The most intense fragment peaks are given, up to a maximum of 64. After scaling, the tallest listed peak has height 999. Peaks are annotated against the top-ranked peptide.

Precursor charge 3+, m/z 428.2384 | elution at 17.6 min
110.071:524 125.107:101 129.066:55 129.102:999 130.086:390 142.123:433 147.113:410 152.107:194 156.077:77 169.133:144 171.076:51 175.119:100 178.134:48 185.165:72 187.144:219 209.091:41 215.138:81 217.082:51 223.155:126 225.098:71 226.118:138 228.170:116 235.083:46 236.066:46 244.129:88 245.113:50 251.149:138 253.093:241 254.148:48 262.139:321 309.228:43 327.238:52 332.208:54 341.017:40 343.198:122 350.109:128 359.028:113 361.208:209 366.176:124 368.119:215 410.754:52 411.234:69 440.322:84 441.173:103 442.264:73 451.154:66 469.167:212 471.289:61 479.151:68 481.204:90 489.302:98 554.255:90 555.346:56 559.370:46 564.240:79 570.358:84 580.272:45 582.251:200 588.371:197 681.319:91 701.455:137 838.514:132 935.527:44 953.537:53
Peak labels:
147.11 → y1
262.14 → y2
361.21 → y3
489.30 → y4
588.37 → y5
701.46 → y6
838.51 → y7
953.54 → y8
215.14 → b2
582.25 → b5
129.10 → y1-H2O
130.09 → y1-NH3
244.13 → y2-H2O
245.11 → y2-NH3
343.20 → y3-H2O
471.29 → y4-H2O
570.36 → y5-H2O
410.75 → y7-H2O++
935.53 → y8-H2O
564.24 → b5-H2O
187.14 → a2
554.26 → a5
217.08 → int(TD)
223.16 → int(HI-CO)
225.10 → int(DH-CO)
228.17 → int(VK)
251.15 → int(HI)
253.09 → int(DH)
327.24 → int(VKV)
366.18 → int(DHI)
368.12 → int(DDH)
440.32 → int(IVKV)
442.26 → int(VKVD)
469.17 → int(TDDH)
481.20 → int(DDHI)
110.07 → immonium H
Rank 1: LTDDHIVKVDK (very strong)
PTMs: none; Molecular formula: C56H95N15O19; Calculated mass: 1281.6929 Da; Bond coverage: 9 of 10; Taxon: Priestia megaterium; Precursor neutral mass: 1281.693 Da; Order not shown by the fragments: L1-T2

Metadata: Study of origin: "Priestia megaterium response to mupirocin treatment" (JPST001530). Taxon: Priestia megaterium NBRC 15308 = ATCC 14581. Sample conditions: strain: NBRC 15308 (ATCC 14581). Peptides were generated by digestion with trypsin. Instrument used: Q Exactive.